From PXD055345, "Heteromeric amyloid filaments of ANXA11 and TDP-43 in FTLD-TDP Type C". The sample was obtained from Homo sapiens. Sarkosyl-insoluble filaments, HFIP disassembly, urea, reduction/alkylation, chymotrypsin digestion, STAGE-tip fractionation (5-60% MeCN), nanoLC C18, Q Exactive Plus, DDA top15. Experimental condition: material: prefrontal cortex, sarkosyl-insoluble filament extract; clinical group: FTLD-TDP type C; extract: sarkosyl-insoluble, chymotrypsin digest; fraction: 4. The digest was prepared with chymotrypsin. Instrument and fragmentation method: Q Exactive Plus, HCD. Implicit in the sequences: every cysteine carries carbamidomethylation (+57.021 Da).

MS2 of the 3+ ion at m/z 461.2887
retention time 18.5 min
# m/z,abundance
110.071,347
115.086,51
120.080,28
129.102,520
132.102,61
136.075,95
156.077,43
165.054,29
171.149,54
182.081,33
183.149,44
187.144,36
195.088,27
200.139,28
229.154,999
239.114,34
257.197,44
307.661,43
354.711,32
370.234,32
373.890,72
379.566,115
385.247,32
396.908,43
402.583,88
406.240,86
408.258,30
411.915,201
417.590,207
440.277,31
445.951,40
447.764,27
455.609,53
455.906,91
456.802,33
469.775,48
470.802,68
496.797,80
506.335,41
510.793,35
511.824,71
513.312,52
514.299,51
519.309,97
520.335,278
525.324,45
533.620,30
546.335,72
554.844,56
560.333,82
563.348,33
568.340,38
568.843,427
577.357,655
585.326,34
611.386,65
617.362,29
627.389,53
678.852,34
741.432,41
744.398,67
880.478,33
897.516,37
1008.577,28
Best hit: KKQEAKKVVNPL
Certainty: firm
Mods: none; Elemental formula: C62H112N18O17; Theoretical neutral mass: 1380.8453 Da; Matched intensity: 52%; Bond coverage: 7 of 11; Organism: Homo sapiens; Neutral mass: 1380.844 Da; Specificity: one end was not made by the enzyme
Fragment matches:
| m/z | ion |
|---|---|
| 229.15 | y2 |
| 577.36 | b10++ |
| 129.10 | b2++ |
| 568.84 | b10-NH3++ |
| 520.34 | b9++ |
| 511.82 | b9-NH3++ |
| 470.80 | b8++ |
| 132.10 | y1 |
| 455.61 | p-NH3+++ |
| 627.39 | y11++ |
| 514.30 | b4 |
| 257.20 | b2 |
| 200.14 | int AK |